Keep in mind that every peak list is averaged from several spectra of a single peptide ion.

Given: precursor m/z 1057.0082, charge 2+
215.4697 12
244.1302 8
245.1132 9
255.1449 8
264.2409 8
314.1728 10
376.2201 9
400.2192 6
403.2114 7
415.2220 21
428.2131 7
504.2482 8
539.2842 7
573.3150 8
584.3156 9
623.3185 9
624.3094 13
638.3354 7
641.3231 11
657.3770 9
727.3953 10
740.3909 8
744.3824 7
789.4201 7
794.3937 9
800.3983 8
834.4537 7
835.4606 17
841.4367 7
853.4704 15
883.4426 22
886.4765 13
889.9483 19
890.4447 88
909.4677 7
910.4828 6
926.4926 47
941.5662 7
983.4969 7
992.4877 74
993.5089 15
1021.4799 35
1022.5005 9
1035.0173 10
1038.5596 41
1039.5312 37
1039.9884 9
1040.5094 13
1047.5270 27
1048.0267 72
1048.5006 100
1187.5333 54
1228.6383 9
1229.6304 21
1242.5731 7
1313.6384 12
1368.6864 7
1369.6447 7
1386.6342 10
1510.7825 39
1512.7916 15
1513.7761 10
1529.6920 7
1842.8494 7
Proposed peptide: NRLAESEASNDQAPVQMPR (prob. 90%)
Modified residues: none | Intensity explained: 34% | Bonds covered: 7 of 18 | Protein match: Z-ring associated protein G (zapG, P0ADW3) | Residues: 97-115 | Taxon: Escherichia coli | Order not fixed by the main ion series: N1-R2, L3-E5, S6-E7, S9-D11, Q12-A13, P14-Q16, M17-R19
Ion assignments: 255.1449: y2-NH3 | 314.1728: int(LAE) | 403.2114: y3 | 584.3156: b5 | 727.3953: y6 | 800.3983: b7 | 909.4677: y8-NH3 | 910.4828: y8-NH3 13C | 926.4926: y8 | 1048.0267: precursor-H2O^2+ | 1048.5006: precursor-NH3^2+ | 1187.5333: b11 | 1242.5731: y11 | 1313.6384: y12 | 1369.6447: b13-NH3 | 1386.6342: b13 | 1529.6920: y14 | 1842.8494: y17

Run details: The sample was taken from Escherichia coli. Frag. method: HCD.